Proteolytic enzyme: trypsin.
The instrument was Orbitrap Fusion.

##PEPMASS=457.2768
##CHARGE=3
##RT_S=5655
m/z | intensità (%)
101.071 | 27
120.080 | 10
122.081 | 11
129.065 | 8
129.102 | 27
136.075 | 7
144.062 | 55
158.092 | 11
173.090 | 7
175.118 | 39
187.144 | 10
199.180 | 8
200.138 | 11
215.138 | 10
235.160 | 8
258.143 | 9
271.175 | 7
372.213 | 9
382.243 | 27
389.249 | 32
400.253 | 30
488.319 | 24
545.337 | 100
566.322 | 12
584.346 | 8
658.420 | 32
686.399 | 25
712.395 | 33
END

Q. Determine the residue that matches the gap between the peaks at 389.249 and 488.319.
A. For a gap of 99.070, the match is valine (V), with residue mass 99.068.

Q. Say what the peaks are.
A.
  545.337 y5+
  175.118 y1+
  712.395 b7+
  389.249 y3+
  658.420 y6+
  400.253 b4+
  382.243 b4-H2O+
  101.071 immonium Q
  488.319 y4+
  566.322 b6-H2O+
  158.092 y1-NH3+
  187.144 internal-LT-CO
  215.138 internal-LT
  258.143 internal-GVT
  271.175 y2-NH3+

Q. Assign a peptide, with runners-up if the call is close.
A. KGLTPSQIGVTLR
Confidence: 0.99